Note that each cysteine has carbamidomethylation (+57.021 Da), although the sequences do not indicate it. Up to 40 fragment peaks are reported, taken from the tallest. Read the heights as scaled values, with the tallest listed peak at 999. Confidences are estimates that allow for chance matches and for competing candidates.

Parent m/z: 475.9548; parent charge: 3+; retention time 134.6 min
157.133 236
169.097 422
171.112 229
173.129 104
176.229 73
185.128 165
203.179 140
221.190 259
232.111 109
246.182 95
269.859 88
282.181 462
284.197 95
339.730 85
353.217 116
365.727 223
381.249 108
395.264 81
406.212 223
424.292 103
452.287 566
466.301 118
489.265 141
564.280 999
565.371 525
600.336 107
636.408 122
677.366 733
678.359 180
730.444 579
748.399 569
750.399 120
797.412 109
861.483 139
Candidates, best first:
- VAIPALLALSACVK [99%]
Intensity explained: 71%; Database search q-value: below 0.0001
Annotation: {"246.182": "y2", "406.212": "y3", "564.280": "y5", "677.366": "y6", "748.399": "y7", "861.483": "y8", "171.112": "b2", "284.197": "b3", "381.249": "b4", "452.287": "b5", "565.371": "b6", "424.292": "a5", "157.133": "int(AI-CO)", "169.097": "int(PA)", "185.128": "int(AI)", "282.181": "int(AIP)", "353.217": "int(AIPA)", "395.264": "int(IPAL)", "466.301": "int(PALLA)"}

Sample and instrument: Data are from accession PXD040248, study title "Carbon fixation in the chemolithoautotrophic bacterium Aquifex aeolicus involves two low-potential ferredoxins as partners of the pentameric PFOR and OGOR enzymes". Species: Aquifex aeolicus. Sample details: strain: VF5; material: cells; medium: SME mineral medium with H2/CO2 and thiosulfate; time: late exponential phase; extract: soluble fraction. enzyme=trypsin. Fragmentation was carried out by HCD, with Q Exactive as the instrument.